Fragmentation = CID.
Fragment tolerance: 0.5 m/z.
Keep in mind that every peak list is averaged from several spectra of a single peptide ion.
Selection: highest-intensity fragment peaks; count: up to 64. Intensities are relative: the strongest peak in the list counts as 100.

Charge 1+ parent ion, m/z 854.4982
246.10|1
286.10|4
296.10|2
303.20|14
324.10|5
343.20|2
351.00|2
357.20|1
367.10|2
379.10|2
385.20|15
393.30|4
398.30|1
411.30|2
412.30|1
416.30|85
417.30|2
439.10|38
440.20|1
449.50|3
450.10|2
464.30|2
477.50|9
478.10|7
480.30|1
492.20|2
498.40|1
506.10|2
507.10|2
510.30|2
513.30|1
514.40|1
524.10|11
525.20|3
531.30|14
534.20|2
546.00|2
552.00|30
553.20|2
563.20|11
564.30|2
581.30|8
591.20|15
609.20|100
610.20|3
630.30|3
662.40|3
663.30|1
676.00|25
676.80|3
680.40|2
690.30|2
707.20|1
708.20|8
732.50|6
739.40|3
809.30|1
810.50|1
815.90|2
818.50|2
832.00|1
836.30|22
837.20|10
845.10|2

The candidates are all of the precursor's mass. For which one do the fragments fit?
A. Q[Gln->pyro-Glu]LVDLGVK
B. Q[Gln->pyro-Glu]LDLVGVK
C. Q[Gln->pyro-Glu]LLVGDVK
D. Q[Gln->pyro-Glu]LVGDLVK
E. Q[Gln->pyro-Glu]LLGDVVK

Option: A; peptide: Q[Gln->pyro-Glu]LVDLGVK. Match counts for b and y ions: 10 for A, 6 for B, 4 for C, 6 for D and 5 for E.

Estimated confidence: confident
Peak labels:
b6: 609.20
y4: 416.30
b4: 439.10
b5: 552.00
prec-H2O: 836.30
b6-H2O: 591.20
y5: 531.30
y3: 303.20
a5: 524.10
b7: 708.20
b6 isotope: 610.20
y4 isotope: 417.30
b5-H2O: 534.20
b4 isotope: 440.20